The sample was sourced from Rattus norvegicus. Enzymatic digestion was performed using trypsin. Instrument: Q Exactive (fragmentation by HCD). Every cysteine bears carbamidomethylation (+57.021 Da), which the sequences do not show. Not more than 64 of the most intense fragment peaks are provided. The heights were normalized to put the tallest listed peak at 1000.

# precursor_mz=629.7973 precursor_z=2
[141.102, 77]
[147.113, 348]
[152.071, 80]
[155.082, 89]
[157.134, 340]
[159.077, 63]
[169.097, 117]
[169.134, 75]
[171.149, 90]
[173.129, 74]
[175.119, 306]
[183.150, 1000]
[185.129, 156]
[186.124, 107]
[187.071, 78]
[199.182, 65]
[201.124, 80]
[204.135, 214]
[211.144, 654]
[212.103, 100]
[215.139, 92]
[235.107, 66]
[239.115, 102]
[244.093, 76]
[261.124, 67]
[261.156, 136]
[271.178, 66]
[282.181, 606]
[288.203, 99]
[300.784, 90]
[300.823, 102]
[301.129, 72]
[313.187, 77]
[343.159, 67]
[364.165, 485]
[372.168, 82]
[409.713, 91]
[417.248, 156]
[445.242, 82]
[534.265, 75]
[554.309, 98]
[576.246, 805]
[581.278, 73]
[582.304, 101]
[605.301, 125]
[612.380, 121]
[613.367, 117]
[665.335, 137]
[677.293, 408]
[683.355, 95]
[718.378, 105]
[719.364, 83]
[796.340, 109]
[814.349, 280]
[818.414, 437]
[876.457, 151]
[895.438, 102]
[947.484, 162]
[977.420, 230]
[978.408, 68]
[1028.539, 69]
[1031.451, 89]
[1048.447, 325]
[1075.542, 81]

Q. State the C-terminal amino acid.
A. K (lysine).

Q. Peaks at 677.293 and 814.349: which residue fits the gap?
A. Taking the difference yields 137.056, in agreement with histidine (H), residue mass 137.059.

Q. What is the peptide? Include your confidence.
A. PLAYHTPDCGK
ID confidence: secure

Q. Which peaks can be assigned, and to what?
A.
147.113: y1 +K
204.135: y2 +G
364.165: y3 +C
576.246: y5 +PD
677.293: y6 +T
814.349: y7 +H
977.420: y8 +Y
1048.447: y9 +A
581.278: y10(2+) +L
211.144: b2 +PL
282.181: b3 +A
445.242: b4 +Y
582.304: b5 +H
683.355: b6 +T
895.438: b8 +PD
186.124: y2-H2O
796.340: y7-H2O
665.335: b6-H2O
183.150: a2
417.248: a4
554.309: a5
157.134: LA-CO internal
185.129: LA internal
235.107: AY internal
239.115: HT internal
301.129: YH internal
372.168: AYH internal

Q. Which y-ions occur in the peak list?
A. y1, y2, y3, y5, y6, y7, y8, y9 and y10.

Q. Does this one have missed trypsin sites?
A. The peptide contains none.

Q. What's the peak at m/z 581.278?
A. Ion y10(2+) is the peak at m/z 581.278: the last 10 residues (LAYHTPDCGK), charge 2+.

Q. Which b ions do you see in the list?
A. b2, b3, b4, b5, b6 and b8.